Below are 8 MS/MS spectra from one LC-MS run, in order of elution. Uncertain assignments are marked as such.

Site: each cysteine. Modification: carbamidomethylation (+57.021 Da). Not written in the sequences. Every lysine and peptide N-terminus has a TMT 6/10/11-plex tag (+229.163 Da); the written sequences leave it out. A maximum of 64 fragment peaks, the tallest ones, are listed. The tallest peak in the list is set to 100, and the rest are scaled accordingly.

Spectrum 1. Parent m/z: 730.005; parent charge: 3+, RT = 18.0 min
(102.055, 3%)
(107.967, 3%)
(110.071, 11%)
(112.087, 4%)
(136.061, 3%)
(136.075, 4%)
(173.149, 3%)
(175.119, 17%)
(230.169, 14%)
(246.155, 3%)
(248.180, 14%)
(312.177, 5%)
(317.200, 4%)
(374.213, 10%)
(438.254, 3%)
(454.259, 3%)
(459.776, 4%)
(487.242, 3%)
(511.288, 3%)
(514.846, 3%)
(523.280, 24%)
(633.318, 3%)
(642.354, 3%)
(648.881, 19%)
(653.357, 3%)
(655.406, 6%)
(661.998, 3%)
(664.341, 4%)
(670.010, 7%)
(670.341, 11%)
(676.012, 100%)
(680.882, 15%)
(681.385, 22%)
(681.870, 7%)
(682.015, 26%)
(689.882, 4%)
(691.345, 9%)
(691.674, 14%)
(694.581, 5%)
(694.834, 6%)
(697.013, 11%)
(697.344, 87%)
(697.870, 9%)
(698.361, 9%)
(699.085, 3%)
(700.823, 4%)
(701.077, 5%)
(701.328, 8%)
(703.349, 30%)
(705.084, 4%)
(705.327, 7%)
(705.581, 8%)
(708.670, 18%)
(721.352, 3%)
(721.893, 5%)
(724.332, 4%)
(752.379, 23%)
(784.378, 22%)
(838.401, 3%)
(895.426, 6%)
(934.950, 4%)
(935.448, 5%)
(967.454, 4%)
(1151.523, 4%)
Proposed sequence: SHS[+79.9663]PVRETM[+15.9949]TYAEAQR (good, 90%)
Chemical formula: C85[13C]4H144N26[15N]O33PS; Explained intensity: 38%; Bonds covered: 7 of 15; Organism: Danio rerio
Matched peaks:
| m/z | ion |
|---|---|
| 102.06 | Imm-E |
| 110.07 | Imm-H |
| 112.09 | Imm-R-NH3 |
| 136.08 | Imm-Y |
| 175.12 | y1 |
| 230.17 | intact tag |
| 317.20 | b1 |
| 374.21 | y3 |
| 438.25 | b6-H3PO4^2 |
| 454.26 | b2 |
| 487.24 | b6^2 |
| 523.28 | b3-H3PO4 |
| 697.34 | precursor-H3PO4^3 |
| 708.67 | precursor-CH4SO^3 |
| 724.33 | precursor-NH3^3 |
| 752.38 | y13-CH4SO^2 |
| 784.38 | y13^2 |
| 838.40 | y7 |
| 1151.52 | y10-CH4SO |

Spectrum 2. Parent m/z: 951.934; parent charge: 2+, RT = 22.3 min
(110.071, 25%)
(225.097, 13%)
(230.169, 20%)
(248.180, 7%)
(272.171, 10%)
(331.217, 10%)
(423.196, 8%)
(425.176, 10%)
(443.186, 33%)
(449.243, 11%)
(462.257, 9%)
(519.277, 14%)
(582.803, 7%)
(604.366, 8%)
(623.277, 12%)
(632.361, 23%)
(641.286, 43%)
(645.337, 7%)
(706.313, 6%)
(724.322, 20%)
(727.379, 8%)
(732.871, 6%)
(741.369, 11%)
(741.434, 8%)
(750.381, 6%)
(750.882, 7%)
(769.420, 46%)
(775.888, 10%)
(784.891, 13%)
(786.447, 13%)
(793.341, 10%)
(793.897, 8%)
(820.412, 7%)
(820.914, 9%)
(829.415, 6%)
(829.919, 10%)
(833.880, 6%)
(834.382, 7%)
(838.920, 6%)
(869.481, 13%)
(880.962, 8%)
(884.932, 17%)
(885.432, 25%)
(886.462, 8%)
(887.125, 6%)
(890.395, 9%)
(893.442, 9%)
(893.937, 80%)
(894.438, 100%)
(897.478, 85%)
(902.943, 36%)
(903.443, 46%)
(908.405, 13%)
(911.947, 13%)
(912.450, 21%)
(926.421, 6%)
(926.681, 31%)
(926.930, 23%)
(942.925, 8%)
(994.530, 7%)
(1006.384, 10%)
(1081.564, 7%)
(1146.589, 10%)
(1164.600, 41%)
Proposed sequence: TMGLHQPST[+79.9663]PTHSAE (firm, 99%)
Chemical formula: C74[13C]4H125N21[15N]O29PS; Explained intensity: 55%; Bonds covered: 10 of 14; Organism: Danio rerio
Matched peaks:
| m/z | ion |
|---|---|
| 110.07 | Imm-H |
| 225.10 | HS internal |
| 230.17 | intact tag |
| 331.22 | b1 |
| 423.20 | PTHS internal |
| 425.18 | y4-H2O |
| 443.19 | y4 |
| 462.26 | b2 |
| 519.28 | b3 |
| 582.80 | b9-H3PO4^2 |
| 604.37 | a4 |
| 623.28 | y6-H2O |
| 632.36 | b4 |
| 641.29 | y6 |
| 724.32 | y7-H3PO4 |
| 750.38 | b12-H3PO4^2 |
| 750.88 | b12-H3PO4^2 13C |
| 769.42 | b5 |
| 793.90 | b13-H3PO4^2 |
| 829.42 | b14-H3PO4^2 |
| 829.92 | b14-H3PO4^2 13C |
| 833.88 | b13-H2O^2 |
| 834.38 | b13-H2O^2 13C |
| 869.48 | a6 |
| 897.48 | b6 |
| 902.94 | precursor-H3PO4^2 |
| 903.44 | precursor-H3PO4^2 13C |
| 908.41 | y9-H3PO4 |
| 942.93 | precursor-H2O^2 |
| 994.53 | b7 |
| 1006.38 | y9 |
| 1081.56 | b8 |
| 1164.60 | b9-H3PO4 |

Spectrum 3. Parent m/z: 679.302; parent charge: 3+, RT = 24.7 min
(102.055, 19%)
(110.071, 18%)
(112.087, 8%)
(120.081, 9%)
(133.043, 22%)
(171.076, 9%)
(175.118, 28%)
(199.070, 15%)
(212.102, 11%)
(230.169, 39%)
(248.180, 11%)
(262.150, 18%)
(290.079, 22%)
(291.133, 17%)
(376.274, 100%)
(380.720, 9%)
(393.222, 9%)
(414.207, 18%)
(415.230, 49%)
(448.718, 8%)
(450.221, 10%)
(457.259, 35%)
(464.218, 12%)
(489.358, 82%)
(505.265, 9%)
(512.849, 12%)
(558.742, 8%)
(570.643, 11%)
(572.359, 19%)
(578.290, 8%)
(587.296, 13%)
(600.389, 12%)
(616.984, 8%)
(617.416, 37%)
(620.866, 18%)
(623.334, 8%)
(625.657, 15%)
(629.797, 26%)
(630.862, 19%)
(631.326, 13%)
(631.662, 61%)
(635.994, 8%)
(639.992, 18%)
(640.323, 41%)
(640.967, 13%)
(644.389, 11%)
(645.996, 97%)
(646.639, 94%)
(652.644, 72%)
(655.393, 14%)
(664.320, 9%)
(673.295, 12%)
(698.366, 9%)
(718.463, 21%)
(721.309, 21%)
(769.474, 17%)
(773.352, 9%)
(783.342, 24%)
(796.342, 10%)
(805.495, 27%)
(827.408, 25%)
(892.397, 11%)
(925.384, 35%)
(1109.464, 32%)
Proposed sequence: TLCRS[+79.9663]PNDTCEFAR (good, 90%)
Chemical formula: C77[13C]4H132N24[15N]O30PS2; Explained intensity: 25%; Bonds covered: 5 of 13; Organism: Danio rerio
Matched peaks:
| m/z | ion |
|---|---|
| 102.06 | Imm-E |
| 112.09 | Imm-R-NH3 |
| 120.08 | Imm-F |
| 133.04 | Imm-C(cam) |
| 175.12 | y1 |
| 230.17 | intact tag |
| 380.72 | b4^2 |
| 393.22 | y3 |
| 415.23 | b5-H3PO4^2 |
| 464.22 | b5^2 |
| 578.29 | b8-H3PO4^2 |
| 646.64 | precursor-H3PO4^3 |
| 673.30 | precursor-H2O^3 |
| 773.35 | b11-H3PO4^2 |
| 783.34 | y6 |
| 1109.46 | y9 |

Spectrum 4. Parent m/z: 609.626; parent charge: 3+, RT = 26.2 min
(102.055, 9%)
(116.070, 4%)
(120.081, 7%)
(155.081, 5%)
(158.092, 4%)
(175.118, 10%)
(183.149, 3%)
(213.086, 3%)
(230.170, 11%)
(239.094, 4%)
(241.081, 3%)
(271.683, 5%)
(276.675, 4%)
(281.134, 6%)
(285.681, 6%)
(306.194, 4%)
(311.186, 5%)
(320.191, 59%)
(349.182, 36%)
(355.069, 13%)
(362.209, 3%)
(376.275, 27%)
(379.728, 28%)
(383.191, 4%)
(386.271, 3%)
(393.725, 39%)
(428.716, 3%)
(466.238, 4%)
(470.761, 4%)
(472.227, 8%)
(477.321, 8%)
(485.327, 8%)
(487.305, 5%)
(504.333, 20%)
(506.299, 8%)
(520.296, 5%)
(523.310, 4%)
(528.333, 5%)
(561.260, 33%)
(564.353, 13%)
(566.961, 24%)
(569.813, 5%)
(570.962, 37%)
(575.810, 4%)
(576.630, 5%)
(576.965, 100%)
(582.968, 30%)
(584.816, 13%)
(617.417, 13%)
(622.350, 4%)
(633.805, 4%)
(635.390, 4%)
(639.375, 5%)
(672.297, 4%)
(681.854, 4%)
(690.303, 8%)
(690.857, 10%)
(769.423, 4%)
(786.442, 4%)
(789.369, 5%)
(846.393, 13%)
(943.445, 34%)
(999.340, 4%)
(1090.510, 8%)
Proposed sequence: RPSS[+79.9663]FPGVEPDSSR (fair, 80%) / RPS[+79.9663]SFPGVEPDSSR (speculative, 15%)
Too few site-determining ions to place the modification firmly.
Organism: Danio rerio
Matched peaks, taking the likeliest candidate:
| m/z | ion |
|---|---|
| 102.06 | Imm-E |
| 120.08 | Imm-F |
| 155.08 | PG internal |
| 158.09 | y1-NH3 |
| 175.12 | y1 |
| 213.09 | PD internal |
| 230.17 | intact tag |
| 276.68 | b3-H2O^2 |
| 281.13 | y5^2 |
| 285.68 | b3^2 |
| 320.19 | b4-H3PO4^2 |
| 349.18 | y3 |
| 383.19 | PGVE internal |
| 386.27 | b1 |
| 393.73 | b5-H3PO4^2 |
| 470.76 | b7-H3PO4^2 |
| 472.23 | y9^2 |
| 520.30 | b8-H3PO4^2 |
| 561.26 | y5 |
| 576.97 | precursor-H3PO4^3 |
| 584.82 | b9-H3PO4^2 |
| 633.81 | b9^2 |
| 639.38 | b4-H3PO4 |
| 672.30 | y6-H2O |
| 690.30 | y6 |
| 690.86 | b11-H3PO4^2 |
| 786.44 | b5-H3PO4 |
| 789.37 | y7 |
| 846.39 | y8 |
| 943.45 | y9 |
| 1090.51 | y10 |

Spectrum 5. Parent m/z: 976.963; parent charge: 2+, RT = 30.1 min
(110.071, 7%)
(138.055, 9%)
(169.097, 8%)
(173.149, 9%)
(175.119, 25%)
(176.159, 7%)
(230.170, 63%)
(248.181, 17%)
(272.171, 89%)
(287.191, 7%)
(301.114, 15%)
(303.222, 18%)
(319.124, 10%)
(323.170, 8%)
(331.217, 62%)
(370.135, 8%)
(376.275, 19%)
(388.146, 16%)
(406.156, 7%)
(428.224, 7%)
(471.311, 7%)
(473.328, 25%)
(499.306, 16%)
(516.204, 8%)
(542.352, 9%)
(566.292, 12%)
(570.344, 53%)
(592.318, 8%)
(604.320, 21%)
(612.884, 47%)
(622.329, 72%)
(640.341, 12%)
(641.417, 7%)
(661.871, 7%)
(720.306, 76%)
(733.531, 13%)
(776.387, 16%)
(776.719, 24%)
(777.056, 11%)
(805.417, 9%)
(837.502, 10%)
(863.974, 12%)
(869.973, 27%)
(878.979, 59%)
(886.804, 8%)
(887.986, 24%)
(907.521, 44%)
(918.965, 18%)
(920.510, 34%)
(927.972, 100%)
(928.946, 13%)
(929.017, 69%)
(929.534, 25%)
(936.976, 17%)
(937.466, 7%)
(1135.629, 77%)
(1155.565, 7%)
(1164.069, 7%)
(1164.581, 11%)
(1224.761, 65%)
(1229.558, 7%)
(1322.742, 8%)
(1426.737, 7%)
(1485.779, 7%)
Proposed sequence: TPAAPGLSQT[+79.9663]PPSS[+79.9663]PR (tentative, 45%) / TPAAPGLS[+79.9663]QTPPSS[+79.9663]PR (tentative, 40%) / TPAAPGLSQT[+79.9663]PPS[+79.9663]SPR (speculative, 5%) / TPAAPGLS[+79.9663]QTPPS[+79.9663]SPR (speculative, 5%)
Too few site-determining ions to place the modification firmly.
Organism: Danio rerio
Matched peaks, taking the likeliest candidate:
| m/z | ion |
|---|---|
| 169.10 | PA internal |
| 175.12 | y1 |
| 230.17 | intact tag |
| 272.17 | y2 |
| 303.22 | a1 |
| 331.22 | b1 |
| 428.22 | y4-H3PO4 |
| 471.31 | a3 |
| 499.31 | b3 |
| 542.35 | a4 |
| 570.34 | b4 |
| 622.33 | y6-H3PO4 |
| 720.31 | y6 |
| 837.50 | b7 |
| 927.97 | precursor-H3PO4^2 |
| 1135.63 | b10-H3PO4 |

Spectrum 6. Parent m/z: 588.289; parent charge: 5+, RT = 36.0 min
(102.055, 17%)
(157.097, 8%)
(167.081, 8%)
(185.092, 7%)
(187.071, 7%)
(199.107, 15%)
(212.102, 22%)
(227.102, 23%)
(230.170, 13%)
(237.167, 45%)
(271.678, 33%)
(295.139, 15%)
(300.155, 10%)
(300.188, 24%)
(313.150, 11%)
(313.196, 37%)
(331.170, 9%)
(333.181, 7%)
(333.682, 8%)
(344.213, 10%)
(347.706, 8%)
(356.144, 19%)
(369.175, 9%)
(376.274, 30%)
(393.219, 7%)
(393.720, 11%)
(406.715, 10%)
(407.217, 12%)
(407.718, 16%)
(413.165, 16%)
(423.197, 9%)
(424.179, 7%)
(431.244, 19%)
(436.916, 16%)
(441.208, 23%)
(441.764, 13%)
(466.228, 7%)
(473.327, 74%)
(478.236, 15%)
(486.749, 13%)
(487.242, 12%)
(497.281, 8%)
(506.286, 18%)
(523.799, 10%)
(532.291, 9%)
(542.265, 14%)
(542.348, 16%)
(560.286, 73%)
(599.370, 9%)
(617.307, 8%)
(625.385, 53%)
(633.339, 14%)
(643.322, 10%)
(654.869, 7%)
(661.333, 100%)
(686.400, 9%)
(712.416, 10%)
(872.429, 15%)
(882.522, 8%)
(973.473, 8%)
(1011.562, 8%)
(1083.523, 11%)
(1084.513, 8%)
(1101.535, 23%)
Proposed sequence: NSETPNTQPEEGPSIEGLSTS[+79.9663]PK (good, 90%)
Chemical formula: C115[13C]8H200N29[15N]2O49P; Explained intensity: 63%; Bonds covered: 9 of 22; Organism: Danio rerio
Matched peaks:
| m/z | ion |
|---|---|
| 102.06 | Imm-E |
| 157.10 | PS-CO internal |
| 167.08 | PS-H2O internal |
| 185.09 | PS internal |
| 187.07 | EG internal |
| 199.11 | TP internal |
| 212.10 | PN internal |
| 227.10 | PE internal |
| 230.17 | intact tag |
| 237.17 | y2^2 |
| 271.68 | y3-H3PO4^2 |
| 295.14 | TPN-H2O internal |
| 300.16 | IEG internal |
| 313.15 | TPN internal |
| 344.21 | b1 |
| 356.14 | PEE internal |
| 376.27 | y1 |
| 413.17 | PEEG internal |
| 431.24 | b2 |
| 441.21 | PNTQ internal |
| 473.33 | y2 |
| 532.29 | a3 |
| 542.35 | y3-H3PO4 |
| 560.29 | b3 |
| 633.34 | a4 |
| 643.32 | b4-H2O |
| 661.33 | b4 |
| 872.43 | b6 |
| 973.47 | b7 |
| 1083.52 | b8-H2O |
| 1084.51 | b8-NH3 |
| 1101.54 | b8 |

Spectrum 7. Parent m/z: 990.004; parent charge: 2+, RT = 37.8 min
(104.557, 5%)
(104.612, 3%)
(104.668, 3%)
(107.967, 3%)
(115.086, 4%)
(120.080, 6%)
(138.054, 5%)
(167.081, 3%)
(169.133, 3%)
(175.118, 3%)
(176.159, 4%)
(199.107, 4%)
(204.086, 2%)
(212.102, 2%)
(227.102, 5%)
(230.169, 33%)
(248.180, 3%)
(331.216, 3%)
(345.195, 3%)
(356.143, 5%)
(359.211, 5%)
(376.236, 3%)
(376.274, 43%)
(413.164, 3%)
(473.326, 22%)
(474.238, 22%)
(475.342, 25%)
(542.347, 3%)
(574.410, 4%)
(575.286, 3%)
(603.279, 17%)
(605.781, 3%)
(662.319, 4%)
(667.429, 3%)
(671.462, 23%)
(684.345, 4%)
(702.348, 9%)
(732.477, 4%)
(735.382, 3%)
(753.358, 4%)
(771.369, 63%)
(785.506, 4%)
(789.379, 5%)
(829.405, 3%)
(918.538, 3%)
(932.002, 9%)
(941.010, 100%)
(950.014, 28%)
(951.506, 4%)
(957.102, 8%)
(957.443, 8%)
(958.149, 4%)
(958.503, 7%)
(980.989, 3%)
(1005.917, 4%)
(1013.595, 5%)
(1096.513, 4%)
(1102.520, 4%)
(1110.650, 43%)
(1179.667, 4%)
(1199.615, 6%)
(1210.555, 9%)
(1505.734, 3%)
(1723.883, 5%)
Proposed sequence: EDEVS[+79.9663]PPMNPVVK (firm, 99%)
Chemical formula: C78[13C]8H142N17[15N]2O29PS; Explained intensity: 66%; Bonds covered: 11 of 12
Matched peaks:
| m/z | ion |
|---|---|
| 212.10 | NP internal |
| 230.17 | intact tag |
| 331.22 | a1 |
| 359.21 | b1 |
| 376.27 | y1 |
| 474.24 | b2 |
| 475.34 | y2 |
| 574.41 | y3 |
| 575.29 | a3 |
| 603.28 | b3 |
| 671.46 | y4 |
| 702.35 | b4 |
| 771.37 | b5-H3PO4 |
| 785.51 | y5 |
| 941.01 | precursor-H3PO4^2 |
| 980.99 | precursor-H2O^2 |
| 1013.60 | y7 |
| 1096.51 | b8-H3PO4 |
| 1110.65 | y8 |
| 1179.67 | y9-H3PO4 |
| 1210.56 | b9-H3PO4 |

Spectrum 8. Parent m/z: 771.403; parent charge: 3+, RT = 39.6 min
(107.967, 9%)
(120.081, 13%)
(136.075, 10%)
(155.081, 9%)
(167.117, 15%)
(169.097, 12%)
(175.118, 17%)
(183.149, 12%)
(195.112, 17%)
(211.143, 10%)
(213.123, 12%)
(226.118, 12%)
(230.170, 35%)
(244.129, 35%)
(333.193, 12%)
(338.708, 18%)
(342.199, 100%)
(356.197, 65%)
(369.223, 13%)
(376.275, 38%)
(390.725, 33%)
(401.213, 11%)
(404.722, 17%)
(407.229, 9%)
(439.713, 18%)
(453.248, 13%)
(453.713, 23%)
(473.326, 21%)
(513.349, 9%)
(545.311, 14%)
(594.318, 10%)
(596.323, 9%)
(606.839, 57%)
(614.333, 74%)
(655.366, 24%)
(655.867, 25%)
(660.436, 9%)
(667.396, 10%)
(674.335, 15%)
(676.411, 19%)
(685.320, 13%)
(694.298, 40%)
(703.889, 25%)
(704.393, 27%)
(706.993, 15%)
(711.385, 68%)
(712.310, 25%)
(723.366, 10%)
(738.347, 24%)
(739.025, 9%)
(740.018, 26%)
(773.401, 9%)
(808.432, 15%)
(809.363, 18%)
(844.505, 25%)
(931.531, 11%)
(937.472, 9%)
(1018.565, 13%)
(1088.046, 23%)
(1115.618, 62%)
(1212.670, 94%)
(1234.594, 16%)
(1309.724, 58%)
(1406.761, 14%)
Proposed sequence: SLDS[+79.9663]PPPPPPSSPAPPLPPR (good, 90%) / S[+79.9663]LDSPPPPPPSSPAPPLPPR (speculative, 10%)
Too few site-determining ions to place the modification firmly.
Chemical formula: C100[13C]4H164N24[15N]O32P; Explained intensity: 55%; Bonds covered: 13 of 19; Organism: Danio rerio
Matched peaks, taking the likeliest candidate:
| m/z | ion |
|---|---|
| 167.12 | PP-CO internal |
| 169.10 | PA internal |
| 175.12 | y1 |
| 183.15 | PL-CO internal |
| 195.11 | PP internal |
| 211.14 | PL internal |
| 230.17 | intact tag |
| 338.71 | y6^2 |
| 369.22 | y3 |
| 545.31 | b3 |
| 606.84 | y12^2 |
| 614.33 | b4-H3PO4 |
| 655.37 | y13^2 |
| 655.87 | y13^2 13C |
| 676.41 | y6 |
| 694.30 | b4-H2O |
| 703.89 | y14^2 |
| 704.39 | y14^2 13C |
| 711.39 | b5-H3PO4 |
| 712.31 | b4 |
| 808.43 | b6-H3PO4 |
| 809.36 | b5 |
| 844.51 | y8 |
| 931.53 | y9 |
| 1018.57 | y10 |
| 1115.62 | y11 |
| 1212.67 | y12 |
| 1309.72 | y13 |

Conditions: The biological source of the sample is Danio rerio. Proteolysis: trypsin. The instrument in this experiment was Q Exactive Plus; ions were fragmented by HCD.